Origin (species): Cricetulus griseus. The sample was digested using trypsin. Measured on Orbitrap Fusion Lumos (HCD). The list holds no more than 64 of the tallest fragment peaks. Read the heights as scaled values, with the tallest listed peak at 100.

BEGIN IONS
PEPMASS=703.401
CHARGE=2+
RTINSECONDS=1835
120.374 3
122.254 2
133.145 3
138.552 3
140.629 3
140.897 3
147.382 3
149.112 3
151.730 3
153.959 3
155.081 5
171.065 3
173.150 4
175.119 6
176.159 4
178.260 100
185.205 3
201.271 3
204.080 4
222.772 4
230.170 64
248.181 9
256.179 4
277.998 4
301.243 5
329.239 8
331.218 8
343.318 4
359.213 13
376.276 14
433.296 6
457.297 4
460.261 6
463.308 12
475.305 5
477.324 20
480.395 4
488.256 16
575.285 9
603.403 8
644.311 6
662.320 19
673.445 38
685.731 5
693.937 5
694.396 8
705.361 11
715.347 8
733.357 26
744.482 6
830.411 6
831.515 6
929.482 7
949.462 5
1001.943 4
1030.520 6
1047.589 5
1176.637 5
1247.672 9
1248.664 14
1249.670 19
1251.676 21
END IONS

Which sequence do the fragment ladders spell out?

The precursor has m/z 703.401 and charge 2+, which gives a neutral mass of 1404.787 Da.

y series, read from the C-terminus, starting from water plus a proton (19.018):
y1 376.276: +357.258 = K(+229.16)
y2 477.324: +101.048 = T
y4 673.445: +196.121 = maybe P + V; order not shown
y5 744.482: +71.037 = A
y6 831.515: +87.033 = S
y8 1047.589: +216.074 = maybe D + T, or E + S; order not shown
Beyond the last y ion, up to the whole peptide (MH+): 358.21 = E with the terminal +229.16

b ladder, read from the N-terminal end, beginning with a proton (1.007):
b1 359.213: +358.206 = E with the terminal +229.16
b2 488.256: +129.043 = E
b3 575.285: +87.029 = S
b4 662.320: +87.035 = S
b5 733.357: +71.037 = A
b6 830.411: +97.054 = P
b7 929.482: +99.071 = V
b8 1030.520: +101.038 = T
From the last b ion to the whole peptide (MH+ - H2O): 357.26 = K(+229.16)

Peptide: (+229.16)-EESSAPVTK(+229.16) | calculated mass: 1404.787 Da.

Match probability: 99%
Marked peaks: 376.276 -> y1 +K(+229.16) | 477.324 -> y2 +T | 673.445 -> y4 +PV | 744.482 -> y5 +A | 831.515 -> y6 +S | 1047.589 -> y8 +ES | 359.213 -> b1 +(+229.16)-E | 488.256 -> b2 +E | 575.285 -> b3 +S | 662.320 -> b4 +S | 733.357 -> b5 +A | 830.411 -> b6 +P | 929.482 -> b7 +V | 1030.520 -> b8 +T | 644.311 -> b4-H2O | 715.347 -> b5-H2O | 331.218 -> a1 | 460.261 -> a2 | 705.361 -> a5 | 694.396 -> parent-H2O²⁺ | 230.170 -> tag ion